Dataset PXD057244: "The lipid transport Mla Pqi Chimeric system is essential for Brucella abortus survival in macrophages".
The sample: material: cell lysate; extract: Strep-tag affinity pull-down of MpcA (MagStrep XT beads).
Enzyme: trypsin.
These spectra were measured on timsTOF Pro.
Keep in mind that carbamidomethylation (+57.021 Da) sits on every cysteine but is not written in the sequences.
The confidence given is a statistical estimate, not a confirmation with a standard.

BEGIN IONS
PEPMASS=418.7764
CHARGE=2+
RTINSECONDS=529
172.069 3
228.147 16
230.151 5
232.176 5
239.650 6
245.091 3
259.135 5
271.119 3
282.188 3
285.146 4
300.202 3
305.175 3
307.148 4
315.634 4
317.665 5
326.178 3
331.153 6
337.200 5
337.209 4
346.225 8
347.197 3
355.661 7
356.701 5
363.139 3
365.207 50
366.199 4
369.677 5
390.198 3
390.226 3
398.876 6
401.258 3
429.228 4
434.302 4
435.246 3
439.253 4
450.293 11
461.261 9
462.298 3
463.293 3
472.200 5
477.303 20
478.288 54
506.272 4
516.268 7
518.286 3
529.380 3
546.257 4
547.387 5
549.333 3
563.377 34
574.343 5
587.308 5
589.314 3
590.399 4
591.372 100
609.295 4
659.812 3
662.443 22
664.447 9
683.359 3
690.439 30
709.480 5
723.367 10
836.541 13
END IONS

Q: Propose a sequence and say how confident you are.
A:
1) ARHILVK, probability 0.85

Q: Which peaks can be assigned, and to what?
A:
228.147 b2
239.650 b4++
337.209 a3
347.197 b3-H2O
365.207 b3
450.293 a4
461.261 b4-NH3
478.288 b4
563.377 a5
574.343 b5-NH3
591.372 b5
662.443 a6
690.439 b6

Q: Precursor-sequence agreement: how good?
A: m/z calculated: 418.7769. Resulting error: -1.1 ppm.